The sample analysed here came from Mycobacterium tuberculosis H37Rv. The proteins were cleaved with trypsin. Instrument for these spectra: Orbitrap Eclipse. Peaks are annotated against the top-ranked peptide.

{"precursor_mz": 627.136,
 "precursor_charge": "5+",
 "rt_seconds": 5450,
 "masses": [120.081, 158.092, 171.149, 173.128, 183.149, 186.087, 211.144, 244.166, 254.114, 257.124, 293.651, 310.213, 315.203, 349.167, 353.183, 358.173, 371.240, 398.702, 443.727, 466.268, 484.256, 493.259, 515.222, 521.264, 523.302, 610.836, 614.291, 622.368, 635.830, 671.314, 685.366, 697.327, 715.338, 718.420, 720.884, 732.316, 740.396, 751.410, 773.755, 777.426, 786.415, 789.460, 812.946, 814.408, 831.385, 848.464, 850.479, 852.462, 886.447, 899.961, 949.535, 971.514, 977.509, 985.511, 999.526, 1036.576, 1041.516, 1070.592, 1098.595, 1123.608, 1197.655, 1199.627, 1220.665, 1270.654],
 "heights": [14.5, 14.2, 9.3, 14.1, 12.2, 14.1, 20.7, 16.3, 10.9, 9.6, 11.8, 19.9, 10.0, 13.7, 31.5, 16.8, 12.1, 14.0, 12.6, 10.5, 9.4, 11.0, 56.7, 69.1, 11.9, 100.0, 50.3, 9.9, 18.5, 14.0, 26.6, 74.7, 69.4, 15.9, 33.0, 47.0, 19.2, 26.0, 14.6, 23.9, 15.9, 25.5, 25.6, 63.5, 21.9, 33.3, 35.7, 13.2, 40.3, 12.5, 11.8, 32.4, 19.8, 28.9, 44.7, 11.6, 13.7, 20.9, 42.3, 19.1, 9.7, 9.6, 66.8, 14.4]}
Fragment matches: 610.836 is y12²⁺, 697.327 is b7-H2O, 715.338 is b7, 1220.665 is y12, 814.408 is b8, 515.222 is b5, 614.291 is b6, 850.479 is y8, 751.410 is y7, 211.144 is IP internal, 740.396 is y21³⁺, 1123.608 is y11, 358.173 is b7²⁺, 244.166 is y2, 786.415 is a8, 120.081 is immonium F, 398.702 is b8-H2O²⁺, 349.167 is b7-H2O²⁺, 899.961 is b17²⁺, 183.149 is IP-CO internal, 523.302 is y5, 1036.576 is y10, 466.268 is y9-H2O²⁺, 315.203 is y3, 622.368 is y6
Sequences that fit:
  ARGDDVTVVFERPPSTAIPSSVVEVAHAPK [99%]
Mods: none | Molecular formula: C138H223N39O44 | Monoisotopic mass: 3130.6411 Da | Share of listed intensity explained: 48% | Bond coverage: 15 of 29 | Species: Mycobacterium tuberculosis | Observed mass: 3130.644 Da | Residues the ladder does not order: A1-D5, F10-A17, S21-V22, A26-H27, P29-K30
Apparently also in the isolation window: NAAALAVAEVWDNGKPVR (3+), giving 186.087 is b2, 257.124 is b3, 371.240 is y3, 971.514 is y8, 1270.654 is y11